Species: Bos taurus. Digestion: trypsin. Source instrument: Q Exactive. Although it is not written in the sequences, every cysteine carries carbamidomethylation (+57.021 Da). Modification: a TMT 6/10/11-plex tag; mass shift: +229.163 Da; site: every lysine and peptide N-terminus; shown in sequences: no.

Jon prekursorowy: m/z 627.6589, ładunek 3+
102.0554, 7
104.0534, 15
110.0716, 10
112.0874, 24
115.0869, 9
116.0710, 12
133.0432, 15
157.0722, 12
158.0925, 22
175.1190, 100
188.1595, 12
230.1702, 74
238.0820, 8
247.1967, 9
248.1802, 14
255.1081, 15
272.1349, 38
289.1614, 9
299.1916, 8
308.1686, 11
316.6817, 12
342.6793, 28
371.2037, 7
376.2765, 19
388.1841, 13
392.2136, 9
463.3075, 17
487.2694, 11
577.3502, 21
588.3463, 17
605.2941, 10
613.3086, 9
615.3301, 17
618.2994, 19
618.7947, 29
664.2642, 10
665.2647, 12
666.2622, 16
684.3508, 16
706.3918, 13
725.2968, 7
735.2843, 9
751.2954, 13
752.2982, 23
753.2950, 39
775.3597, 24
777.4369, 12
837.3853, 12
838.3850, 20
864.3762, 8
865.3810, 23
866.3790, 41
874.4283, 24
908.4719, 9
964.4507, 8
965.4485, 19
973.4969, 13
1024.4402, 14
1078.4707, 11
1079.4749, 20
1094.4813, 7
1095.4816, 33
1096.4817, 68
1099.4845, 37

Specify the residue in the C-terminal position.
The residue is lysine (K).

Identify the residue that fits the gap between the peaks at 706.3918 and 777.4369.
Here the gap is 71.0451, a match for alanine (A) with its residue mass of 71.0371.

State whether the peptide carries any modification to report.
None.

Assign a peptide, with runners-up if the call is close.
  EQQCVVMAENSK, 99%

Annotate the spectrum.
y1 +K at 376.2765; y2 +S at 463.3075; y3 +N at 577.3502; y4 +E at 706.3918; y5 +A at 777.4369; y6 +M at 908.4719; b2 +EQ at 487.2694; b3 +Q at 615.3301; b4 +C at 775.3597; b5 +V at 874.4283; b6 +V at 973.4969; imm. E at 102.0554; imm. M at 104.0534; imm. C(cam) at 133.0432; cleaved tag at 230.1702